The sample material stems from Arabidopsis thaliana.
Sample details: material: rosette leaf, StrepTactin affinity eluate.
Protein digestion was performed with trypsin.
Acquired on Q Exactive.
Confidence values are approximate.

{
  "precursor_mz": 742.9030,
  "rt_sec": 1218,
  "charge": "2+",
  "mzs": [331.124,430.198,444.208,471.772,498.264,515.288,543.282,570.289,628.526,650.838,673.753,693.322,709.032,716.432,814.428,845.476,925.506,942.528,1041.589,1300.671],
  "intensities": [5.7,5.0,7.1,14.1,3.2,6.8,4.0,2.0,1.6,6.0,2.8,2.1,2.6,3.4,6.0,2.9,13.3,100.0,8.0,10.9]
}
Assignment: INSEVVNISLPDGK
Match confidence: low
Neutral mass: 1483.791 Da
Annotated peaks: 331.12 -> NSE internal; 430.20 -> NSEV internal; 444.21 -> b4; 471.77 -> y9^2; 515.29 -> a5; 543.28 -> b5; 925.51 -> y9-NH3; 942.53 -> y9; 1041.59 -> y10